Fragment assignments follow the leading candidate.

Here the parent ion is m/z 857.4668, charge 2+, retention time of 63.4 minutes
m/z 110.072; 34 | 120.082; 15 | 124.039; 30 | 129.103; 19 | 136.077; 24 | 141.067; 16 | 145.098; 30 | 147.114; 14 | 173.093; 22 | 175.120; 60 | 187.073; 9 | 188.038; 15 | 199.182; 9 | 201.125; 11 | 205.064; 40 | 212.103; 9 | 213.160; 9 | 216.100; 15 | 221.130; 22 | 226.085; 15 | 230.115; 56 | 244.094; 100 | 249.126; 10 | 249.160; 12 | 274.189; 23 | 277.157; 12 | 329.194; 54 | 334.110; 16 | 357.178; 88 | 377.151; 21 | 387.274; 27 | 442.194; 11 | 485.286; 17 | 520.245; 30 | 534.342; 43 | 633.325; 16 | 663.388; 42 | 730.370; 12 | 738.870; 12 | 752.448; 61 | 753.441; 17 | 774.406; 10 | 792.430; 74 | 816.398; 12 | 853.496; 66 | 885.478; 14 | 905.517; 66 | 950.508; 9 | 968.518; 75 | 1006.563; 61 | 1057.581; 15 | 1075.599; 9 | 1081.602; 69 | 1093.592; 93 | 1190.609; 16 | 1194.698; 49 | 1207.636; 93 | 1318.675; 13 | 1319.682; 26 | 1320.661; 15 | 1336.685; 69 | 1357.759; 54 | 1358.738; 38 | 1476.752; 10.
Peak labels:
244.094,b2
357.178,b3
968.518,y10
1081.602,y11
853.496,y9
752.448,y8
175.120,y1
329.194,y3
1357.759,y13
1194.698,y12
520.245,b4
136.077,Imm-Y
485.286,y5
633.325,b5
226.085,b2-H2O
216.100,a2
950.508,y10-H2O
Match: NEIYLIDTPGIGVPGR
Certainty: 99%
Other possibilities: n/a
Chemical formula: C77H124N20O24 | Calculated monoisotopic mass: 1712.9097 Da | Mass error: +5.4 ppm | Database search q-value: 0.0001 | Source protein: Mitochondrial GTPase 1 (MTG1, Q03151) | Protein's organism: Saccharomyces cerevisiae | Measured neutral mass: 1712.919 Da
Likely co-fragmented peptide: TAGM[Oxidation]ENSTLEEFLVR, charge 2, m/z 856.92; its peaks: b2 173.093, b3 230.115, y2 274.189, b4 377.151, y3 387.274, y4 534.342, y5 663.388, y6 792.430, y7 905.517, y8 1006.563, y9 1093.592, y10 1207.636, y11 1336.685

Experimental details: Origin (species): Saccharomyces cerevisiae. Sample conditions: material: mitochondria; genotype: fmp40 deletion; method: Orbitrap Exploris 480, DDA positive mode. The digesting enzyme was trypsin. Tandem mass spectra were obtained by HCD.